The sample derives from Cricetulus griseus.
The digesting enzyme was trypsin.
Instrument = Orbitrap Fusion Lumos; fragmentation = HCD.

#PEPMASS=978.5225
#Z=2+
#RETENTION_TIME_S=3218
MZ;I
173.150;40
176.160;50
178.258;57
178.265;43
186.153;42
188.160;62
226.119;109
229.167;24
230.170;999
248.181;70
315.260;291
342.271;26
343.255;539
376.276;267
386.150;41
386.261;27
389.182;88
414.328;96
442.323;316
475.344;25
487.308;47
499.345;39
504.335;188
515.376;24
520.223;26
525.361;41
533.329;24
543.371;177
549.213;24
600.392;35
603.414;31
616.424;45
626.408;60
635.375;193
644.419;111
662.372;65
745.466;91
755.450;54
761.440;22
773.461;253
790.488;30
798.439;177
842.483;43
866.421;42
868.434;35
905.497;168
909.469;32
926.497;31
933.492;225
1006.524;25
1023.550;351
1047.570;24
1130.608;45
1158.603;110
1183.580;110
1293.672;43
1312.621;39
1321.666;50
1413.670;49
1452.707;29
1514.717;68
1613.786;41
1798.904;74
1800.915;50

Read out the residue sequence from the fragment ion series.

A precursor at m/z 978.5225 with charge 2+ means a neutral mass of 1955.030 Da.

y ions: C-terminus first, starting mass water plus a proton (19.018):
y1 376.276: +357.258 = K(+229.16)
y2 504.335: +128.059 = Q
y3 635.375: +131.040 = M
y4 798.439: +163.064 = Y
y5 926.497: +128.058 = Q
y6 1023.550: +97.053 = P
y7 1183.580: +160.030 = C(+57.02)
y8 1312.621: +129.041 = E
y9 1413.670: +101.049 = T
y10 1514.717: +101.047 = T
y11 1613.786: +99.069 = V
From the final y ion to the full peptide (MH+): 342.25 = L/I with the terminal +229.16

b series (read from the N-terminus; start 1.007, a proton):
b1 343.255: +342.248 = L/I with the terminal +229.16
b2 442.323: +99.068 = V
b3 543.371: +101.048 = T
b4 644.419: +101.048 = T
b5 773.461: +129.042 = E
b6 933.492: +160.031 = C(+57.02)
b8 1158.603: +225.111 = perhaps P + Q (order unknown)
b9 1321.666: +163.063 = Y
b10 1452.707: +131.041 = M
Remainder from the last b ion to MH+ minus water: 485.32 = perhaps K(+229.16) + Q (order unknown)

The match is the peptide [+229.1629]-LVTTEC[+57.0215]PQYMQK[+229.1629]. Its calculated mass is 1955.026 Da. The mass differences alone cannot distinguish L from I.

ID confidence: 0.99
Fragment ions: whole tag at 230.17 | b1 at 343.26 | y6 at 1023.55 | b2 at 442.32 | a1 at 315.26 | y1 at 376.28 | b5 at 773.46 | b6 at 933.49 | y3 at 635.38 | y2 at 504.34 | b3 at 543.37 | y4 at 798.44 | a6 at 905.50 | b4 at 644.42 | y7 at 1183.58 | b8 at 1158.60 | int(PQ) at 226.12 | a2 at 414.33 | a5 at 745.47 | int(PQY) at 389.18 | y10 at 1514.72 | b4-H2O at 626.41 | b5-H2O at 755.45 | b9 at 1321.67 | y9 at 1413.67 | y2-NH3 at 487.31 | a4 at 616.42 | a8 at 1130.61 | a9 at 1293.67 | y11 at 1613.79 | int(C[+57.0215]PQ) at 386.15 | b3-H2O at 525.36 | y8 at 1312.62 | y5-NH3 at 909.47 | y5 at 926.50 | b10 at 1452.71 | int(PQYM) at 520.22 | y6-NH3 at 1006.52 | a3 at 515.38 | int(C[+57.0215]PQY) at 549.21